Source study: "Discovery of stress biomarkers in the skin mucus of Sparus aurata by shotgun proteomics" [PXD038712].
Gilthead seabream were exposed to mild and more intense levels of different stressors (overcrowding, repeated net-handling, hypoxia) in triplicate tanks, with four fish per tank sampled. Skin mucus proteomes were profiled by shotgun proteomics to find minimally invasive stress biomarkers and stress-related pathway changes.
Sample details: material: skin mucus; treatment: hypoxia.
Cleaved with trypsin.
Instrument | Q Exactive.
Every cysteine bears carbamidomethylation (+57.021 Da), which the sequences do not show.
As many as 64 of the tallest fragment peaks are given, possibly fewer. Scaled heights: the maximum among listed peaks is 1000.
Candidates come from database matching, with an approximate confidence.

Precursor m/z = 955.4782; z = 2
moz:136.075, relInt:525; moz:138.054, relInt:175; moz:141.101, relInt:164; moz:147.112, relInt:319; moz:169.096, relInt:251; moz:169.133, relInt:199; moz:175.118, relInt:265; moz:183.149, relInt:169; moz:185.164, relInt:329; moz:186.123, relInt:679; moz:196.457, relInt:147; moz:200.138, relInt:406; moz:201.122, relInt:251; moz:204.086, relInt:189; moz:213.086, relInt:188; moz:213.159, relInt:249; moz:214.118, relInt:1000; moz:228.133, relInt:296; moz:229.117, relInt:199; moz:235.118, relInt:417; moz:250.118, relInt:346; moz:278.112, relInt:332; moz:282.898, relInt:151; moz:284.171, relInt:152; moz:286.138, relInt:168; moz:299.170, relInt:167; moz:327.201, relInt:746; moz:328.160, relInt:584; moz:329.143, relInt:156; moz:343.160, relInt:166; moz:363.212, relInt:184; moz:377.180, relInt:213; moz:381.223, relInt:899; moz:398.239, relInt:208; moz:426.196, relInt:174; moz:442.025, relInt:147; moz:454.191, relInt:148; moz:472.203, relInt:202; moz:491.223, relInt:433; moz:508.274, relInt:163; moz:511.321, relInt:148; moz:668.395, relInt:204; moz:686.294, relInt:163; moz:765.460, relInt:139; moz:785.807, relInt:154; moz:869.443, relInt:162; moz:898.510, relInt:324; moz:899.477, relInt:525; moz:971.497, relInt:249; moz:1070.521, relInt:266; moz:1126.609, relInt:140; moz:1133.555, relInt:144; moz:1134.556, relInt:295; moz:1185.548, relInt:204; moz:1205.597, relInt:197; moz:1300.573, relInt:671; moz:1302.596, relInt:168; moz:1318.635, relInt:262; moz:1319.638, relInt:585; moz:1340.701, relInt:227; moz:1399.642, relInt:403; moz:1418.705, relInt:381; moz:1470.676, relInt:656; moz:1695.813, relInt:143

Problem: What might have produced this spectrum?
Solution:
#1 LVNIAVDDSNSPYYALR (0.90)

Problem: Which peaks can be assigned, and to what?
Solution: 136.08 (imm Y), 175.12 (y(1)), 185.16 (a(2)), 213.16 (b(2)), 286.14 (int(AVD)), 299.17 (int(NIA)), 327.20 (b(3)), 398.24 (int(VNIA)), 511.32 (b(5)), 869.44 (y(7)), 1070.52 (y(9)), 1185.55 (y(10)), 1300.57 (y(11)), 1399.64 (y(12)), 1470.68 (y(13))
Further peaks fit a co-eluting peptide: NVNYVNAYAEFIEPHK [z=2] - 147.11 (y(1)), 214.12 (b(2)), 284.17 (y(2)), 328.16 (b(3)), 381.22 (y(3)), 491.22 (b(4)), 1133.56 (y(9)), 1318.64 (y(11))